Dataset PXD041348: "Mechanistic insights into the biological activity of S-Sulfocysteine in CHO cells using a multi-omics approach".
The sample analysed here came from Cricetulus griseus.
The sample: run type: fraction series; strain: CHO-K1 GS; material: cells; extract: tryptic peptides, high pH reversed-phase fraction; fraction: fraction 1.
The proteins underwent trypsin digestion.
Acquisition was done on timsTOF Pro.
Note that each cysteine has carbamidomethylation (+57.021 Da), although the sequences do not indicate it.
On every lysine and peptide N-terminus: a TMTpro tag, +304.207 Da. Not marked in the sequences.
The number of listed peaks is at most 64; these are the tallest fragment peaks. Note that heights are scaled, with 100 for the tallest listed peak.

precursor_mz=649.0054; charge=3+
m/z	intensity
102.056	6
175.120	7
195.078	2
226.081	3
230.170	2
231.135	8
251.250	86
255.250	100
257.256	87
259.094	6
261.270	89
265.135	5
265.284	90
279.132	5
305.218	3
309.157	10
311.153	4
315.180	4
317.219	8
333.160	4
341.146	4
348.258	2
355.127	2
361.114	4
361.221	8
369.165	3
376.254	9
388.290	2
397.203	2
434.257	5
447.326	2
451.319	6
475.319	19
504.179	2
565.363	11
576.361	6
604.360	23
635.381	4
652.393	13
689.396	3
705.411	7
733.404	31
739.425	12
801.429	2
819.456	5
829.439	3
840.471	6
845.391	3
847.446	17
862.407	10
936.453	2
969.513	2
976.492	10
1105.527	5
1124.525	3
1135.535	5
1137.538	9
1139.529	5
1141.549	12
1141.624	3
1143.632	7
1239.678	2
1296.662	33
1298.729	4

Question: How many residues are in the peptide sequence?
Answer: Residue count: 12.

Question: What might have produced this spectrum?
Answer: AVEENEETSSNK
Est. probability: 0.99
Runners-up: n/a

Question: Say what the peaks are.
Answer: 451.319 is y1, 565.363 is y2, 652.393 is y3, 739.425 is y4, 840.471 is y5, 969.513 is y6, 376.254 is b1, 475.319 is b2, 604.360 is b3, 733.404 is b4, 847.446 is b5, 976.492 is b6, 1105.527 is b7, 829.439 is b5-H2O, 348.258 is a1, 447.326 is a2, 576.361 is a3, 705.411 is a4, 819.456 is a5, 102.056 is Imm-E

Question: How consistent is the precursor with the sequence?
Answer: The calculated m/z comes out at 649.0050, for an error of +0.5 ppm.

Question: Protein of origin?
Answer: Craniofacial development protein 1 (I79_018423, G3I4P0), residues 132 to 143; number of other genes with the same peptide: 1.